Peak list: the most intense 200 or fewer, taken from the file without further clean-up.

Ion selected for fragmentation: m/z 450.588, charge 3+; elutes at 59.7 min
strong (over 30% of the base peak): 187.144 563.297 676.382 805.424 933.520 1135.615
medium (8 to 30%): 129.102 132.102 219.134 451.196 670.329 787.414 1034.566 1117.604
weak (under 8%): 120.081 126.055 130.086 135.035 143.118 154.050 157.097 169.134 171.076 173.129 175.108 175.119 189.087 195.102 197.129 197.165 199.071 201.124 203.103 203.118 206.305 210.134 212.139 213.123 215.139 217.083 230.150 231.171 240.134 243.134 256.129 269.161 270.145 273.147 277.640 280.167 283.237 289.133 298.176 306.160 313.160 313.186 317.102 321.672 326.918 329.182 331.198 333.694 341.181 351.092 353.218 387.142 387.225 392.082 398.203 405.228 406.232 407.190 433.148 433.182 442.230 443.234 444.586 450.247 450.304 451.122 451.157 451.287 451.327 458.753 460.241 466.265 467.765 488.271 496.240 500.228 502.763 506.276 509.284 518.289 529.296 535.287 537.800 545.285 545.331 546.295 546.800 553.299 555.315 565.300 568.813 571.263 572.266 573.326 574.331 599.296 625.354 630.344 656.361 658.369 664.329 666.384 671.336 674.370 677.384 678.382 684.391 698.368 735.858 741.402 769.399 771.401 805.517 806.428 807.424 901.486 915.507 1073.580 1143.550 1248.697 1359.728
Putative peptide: TITTKELGTVMR (0.99)
Elemental formula: C57H104N16O19S
Theoretical neutral mass: 1348.7384 Da
Matched intensity: 68%
Backbone bonds with an ion: 11 of 11
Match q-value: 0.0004
Observed mass: 1348.742 Da
Stretches of unproven order: none
Fragment assignments: 175.119: y1; 306.160: y2; 405.228: y3; 203.118: y3++; 506.276: y4; 563.297: y5; 676.382: y6; 805.424: y7; 933.520: y8; 1034.566: y9; 1135.615: y10; 1248.697: y11; 215.139: b2; 545.331: b5; 674.370: b6; 289.133: y2-NH3; 545.285: y5-H2O; 273.147: y5-H2O++; 658.369: y6-H2O; 787.414: y7-H2O; 915.507: y8-H2O; 458.753: y8-NH3++; 1117.604: y10-H2O; 197.129: b2-H2O; 298.176: b3-H2O; 656.361: b6-H2O; 187.144: a2; 444.586: prec-H2O+++; 173.129: internal TV-CO; 175.108: internal TT-CO; 201.124: internal TV; 203.103: internal TT; 212.139: internal TK-H2O; 230.150: internal TK; 243.134: internal EL; 313.186: internal TTK-H2O; 331.198: internal TTK; 460.241: internal TTKE; 406.232: y3 isotope; 677.384: y6 isotope; 678.382: y6 2nd isotope; 806.428: y7 isotope

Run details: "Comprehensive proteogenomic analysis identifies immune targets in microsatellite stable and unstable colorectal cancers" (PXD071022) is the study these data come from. The sample under study is from Homo sapiens. Take into account that no protease digestion was applied to these peptides. Acquisition was done on Orbitrap Ascend.